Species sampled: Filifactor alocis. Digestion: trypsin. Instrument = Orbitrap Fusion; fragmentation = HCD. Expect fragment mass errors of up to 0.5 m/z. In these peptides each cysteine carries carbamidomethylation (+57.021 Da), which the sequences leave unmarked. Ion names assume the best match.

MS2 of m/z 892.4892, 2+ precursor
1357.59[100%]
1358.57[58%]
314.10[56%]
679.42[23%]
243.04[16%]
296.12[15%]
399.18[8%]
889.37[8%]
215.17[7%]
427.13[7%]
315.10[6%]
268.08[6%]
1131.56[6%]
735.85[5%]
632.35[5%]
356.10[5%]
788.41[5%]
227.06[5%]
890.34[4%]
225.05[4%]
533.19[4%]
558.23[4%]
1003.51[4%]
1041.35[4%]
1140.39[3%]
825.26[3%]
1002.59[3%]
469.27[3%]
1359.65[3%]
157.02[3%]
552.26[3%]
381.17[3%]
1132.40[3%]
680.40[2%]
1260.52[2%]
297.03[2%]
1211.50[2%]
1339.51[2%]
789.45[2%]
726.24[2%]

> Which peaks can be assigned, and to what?
215.17 a2
225.05 b2-H2O
243.04 b2
296.12 b3-H2O
314.10 b3
399.18 a4
427.13 b4
533.19 y5
632.35 y6
679.42 y13^2
735.85 y14^2
788.41 y8
789.45 y8 isotope
889.37 y9
890.34 y9 isotope
1002.59 y10
1131.56 y11
1132.40 y11 isotope
1260.52 y12
1357.59 y13
1358.57 y13 isotope

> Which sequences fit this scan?
EIAIPEELTGVVSEVAK
Certainty: 99%

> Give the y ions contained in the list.
y5, y6, y8, y9, y10, y11, y12, y13 and y14.